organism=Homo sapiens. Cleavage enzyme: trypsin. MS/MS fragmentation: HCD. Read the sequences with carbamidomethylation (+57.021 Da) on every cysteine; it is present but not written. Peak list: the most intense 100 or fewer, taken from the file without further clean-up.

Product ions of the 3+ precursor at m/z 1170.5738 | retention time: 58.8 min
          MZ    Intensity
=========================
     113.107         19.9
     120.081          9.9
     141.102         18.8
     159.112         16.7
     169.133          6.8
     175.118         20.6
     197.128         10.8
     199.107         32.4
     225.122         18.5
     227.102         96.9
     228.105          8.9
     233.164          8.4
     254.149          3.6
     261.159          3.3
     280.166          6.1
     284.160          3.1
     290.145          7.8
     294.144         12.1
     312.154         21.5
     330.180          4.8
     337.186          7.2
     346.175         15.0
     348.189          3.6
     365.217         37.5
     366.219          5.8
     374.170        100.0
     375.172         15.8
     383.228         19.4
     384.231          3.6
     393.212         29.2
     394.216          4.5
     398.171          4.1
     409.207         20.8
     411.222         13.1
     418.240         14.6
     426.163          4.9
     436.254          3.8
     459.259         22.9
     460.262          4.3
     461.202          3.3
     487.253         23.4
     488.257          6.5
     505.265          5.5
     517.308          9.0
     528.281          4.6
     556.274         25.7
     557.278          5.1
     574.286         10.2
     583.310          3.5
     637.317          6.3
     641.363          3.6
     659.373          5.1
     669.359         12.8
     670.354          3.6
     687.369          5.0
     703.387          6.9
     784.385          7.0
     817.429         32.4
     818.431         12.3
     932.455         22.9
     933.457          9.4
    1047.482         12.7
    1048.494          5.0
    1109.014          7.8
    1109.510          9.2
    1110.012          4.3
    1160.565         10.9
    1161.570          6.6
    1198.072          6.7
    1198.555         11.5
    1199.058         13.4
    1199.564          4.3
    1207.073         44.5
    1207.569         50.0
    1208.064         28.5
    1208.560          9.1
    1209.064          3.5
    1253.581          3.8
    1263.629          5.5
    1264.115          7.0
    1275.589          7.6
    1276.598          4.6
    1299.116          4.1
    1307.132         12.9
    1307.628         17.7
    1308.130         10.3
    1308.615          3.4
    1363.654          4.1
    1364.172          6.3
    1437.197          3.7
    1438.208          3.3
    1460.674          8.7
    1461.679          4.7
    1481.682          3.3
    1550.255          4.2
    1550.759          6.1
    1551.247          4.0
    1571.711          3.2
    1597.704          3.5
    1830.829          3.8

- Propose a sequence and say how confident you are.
    [Gln->pyro-Glu]-QLSVPEFISLPVGTVENQQGQDIDDNWVKDR | 99%

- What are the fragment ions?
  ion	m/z
Imm-F	120.081
y(1)	175.118
a(2)	197.128
b(2)	225.122
PVG internal	254.149
a(3)	284.160
y(2)	290.145
b(3)-H2O	294.144
b(3)	312.154
FIS-H2O internal	330.180
FIS internal	348.189
PEF internal	374.170
PEF internal M+1	375.172
a(4)	383.228
a(4) M+1	384.231
b(4)-H2O	393.212
b(4)-H2O M+1	394.216
b(4)	411.222
y(3)	418.240
PEFI internal	487.253
PEFI internal M+1	488.257
y(4)	517.308
PEFIS internal	574.286
PVGTVE internal	583.310
b(6)	637.317
PEFISL internal	687.369
y(5)	703.387
b(7)	784.385
y(6)	817.429
y(6) M+1	818.431
y(7)	932.455
y(7) M+1	933.457
y(8)	1047.482
y(8) M+1	1048.494
y(19)++	1109.014
y(19)++ M+1	1109.510
y(19)++ M+2	1110.012
y(9)	1160.565
y(9) M+1	1161.570
y(21)-H2O++	1198.072
y(21)-NH3++	1198.555
y(21)-NH3++ M+1	1199.058
y(21)-NH3++ M+2	1199.564
y(21)++	1207.073
y(21)++ M+1	1207.569
y(21)++ M+2	1208.064
y(21)++ M+3	1208.560
y(10)	1275.589
y(10) M+1	1276.598
y(23)++	1307.132
y(23)++ M+1	1307.628
y(23)++ M+2	1308.130
y(25)++	1437.197
y(12)	1460.674
y(12) M+1	1461.679
y(27)++	1550.255
y(27)++ M+1	1550.759
y(13)-NH3	1571.711
y(15)	1830.829

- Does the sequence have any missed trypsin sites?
  Uncut after K29; total 1.

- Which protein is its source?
  45 kDa calcium-binding protein (SDF4, Q9BRK5), residues 252 to 282.

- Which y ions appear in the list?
  y1, y2, y3, y4, y5, y6, y7, y8, y9, y10, y12, y15, y19, y21, y23, y25 and y27.

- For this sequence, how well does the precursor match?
  Using the theoretical m/z of 1170.5776, one obtains an error of -3.3 ppm.